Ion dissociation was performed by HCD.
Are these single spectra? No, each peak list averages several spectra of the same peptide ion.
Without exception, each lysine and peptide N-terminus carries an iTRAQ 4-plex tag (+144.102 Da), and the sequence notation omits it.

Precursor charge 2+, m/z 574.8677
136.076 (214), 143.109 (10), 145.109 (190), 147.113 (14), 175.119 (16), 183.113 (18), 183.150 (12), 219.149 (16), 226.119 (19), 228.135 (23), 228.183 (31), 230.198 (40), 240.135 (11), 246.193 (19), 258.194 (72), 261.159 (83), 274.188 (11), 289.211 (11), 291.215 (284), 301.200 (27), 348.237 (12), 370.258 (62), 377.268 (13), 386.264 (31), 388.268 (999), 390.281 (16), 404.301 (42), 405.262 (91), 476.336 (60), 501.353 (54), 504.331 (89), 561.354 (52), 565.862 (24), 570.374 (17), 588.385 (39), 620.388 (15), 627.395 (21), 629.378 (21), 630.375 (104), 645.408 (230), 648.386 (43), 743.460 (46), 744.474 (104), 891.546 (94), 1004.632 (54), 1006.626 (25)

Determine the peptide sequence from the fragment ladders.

The precursor, m/z 574.8677 with charge state 2+, has neutral mass 1147.721 Da.

For the y series, read from the C-terminus and start from water plus a proton (19.018):
y1 291.215: +272.197 = K(+144.10)
y2 388.268: +97.053 = P
y3 501.353: +113.085 = L/I
y4 588.385: +87.032 = S
y5 645.408: +57.023 = G
y6 744.474: +99.066 = V
y7 891.546: +147.072 = F
The gap from the last y ion to the whole peptide (MH+) is 257.18, which corresponds to L/I with the terminal +144.10

Starting from a proton (1.007), the b series reads from the N-terminus:
b1 258.194: +257.187 = L/I with the terminal +144.10
b2 405.262: +147.068 = F
b3 504.331: +99.069 = V
b4 561.354: +57.023 = G
b5 648.386: +87.032 = S
From the final b ion to the whole peptide (MH+ minus water): 482.33 = an unassigned stretch

Spectrum assigned to LFVGSIPK (calc. 1147.721 Da). These steps cannot tell L from I.

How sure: very strong, 99%
What each peak is: y2 (388.27), y1 (291.22), y5 (645.41), intact tag (145.11), y6 (744.47), b5-H2O (630.38), y7 (891.55), b2 (405.26), b3 (504.33), b1 (258.19), y2-H2O (370.26), a3 (476.34), y3 (501.35), b4 (561.35), b6-H2O (743.46), b5 (648.39), a1 (230.20), y4 (588.39), p-H2O²⁺ (565.86), y5-H2O (627.40), y4-H2O (570.37), a5 (620.39), a2 (377.27), y1-NH3 (274.19)